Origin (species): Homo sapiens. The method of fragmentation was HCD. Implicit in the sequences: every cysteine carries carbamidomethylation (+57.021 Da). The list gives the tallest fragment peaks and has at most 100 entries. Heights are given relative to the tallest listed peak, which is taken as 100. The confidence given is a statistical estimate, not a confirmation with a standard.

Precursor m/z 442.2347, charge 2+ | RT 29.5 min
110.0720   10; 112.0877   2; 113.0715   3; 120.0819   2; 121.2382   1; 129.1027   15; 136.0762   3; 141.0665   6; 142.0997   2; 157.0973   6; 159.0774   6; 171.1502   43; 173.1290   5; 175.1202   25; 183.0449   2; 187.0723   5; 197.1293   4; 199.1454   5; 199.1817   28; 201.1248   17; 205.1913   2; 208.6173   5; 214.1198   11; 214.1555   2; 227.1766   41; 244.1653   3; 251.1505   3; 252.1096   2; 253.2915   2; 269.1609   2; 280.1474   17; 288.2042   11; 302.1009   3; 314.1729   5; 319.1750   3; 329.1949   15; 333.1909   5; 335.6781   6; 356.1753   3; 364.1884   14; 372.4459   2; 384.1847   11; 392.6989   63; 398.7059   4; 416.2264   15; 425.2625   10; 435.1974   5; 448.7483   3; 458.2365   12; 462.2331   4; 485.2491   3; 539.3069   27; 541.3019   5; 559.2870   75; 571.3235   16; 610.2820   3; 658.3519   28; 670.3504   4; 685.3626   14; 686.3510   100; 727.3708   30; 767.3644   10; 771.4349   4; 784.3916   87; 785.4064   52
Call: VGGMNHLR
Match confidence: very high, 99%
PTMs: none; Molecular formula: C36H62N14O10S; Calculated monoisotopic mass: 882.4494 Da; Mass error: +6.2 ppm; Protein match: Serine/threonine-protein kinase TBK1 (TBK1, Q9UHD2); Residues: 120-127; Residues the ladder does not order: none
What each peak is:
| m/z | ion |
|---|---|
| 110.07 | H immonium |
| 112.09 | R-NH3 immonium |
| 129.10 | a2 |
| 157.10 | b2 |
| 175.12 | y1 |
| 214.12 | b3 |
| 288.20 | y2 |
| 335.68 | y5++ |
| 364.19 | y6++ |
| 384.18 | y7-NH3++ |
| 392.70 | y7++ |
| 425.26 | y3 |
| 539.31 | y4 |
| 670.35 | y5 |
| 727.37 | y6 |
| 767.36 | y7-NH3 |
| 784.39 | y7 |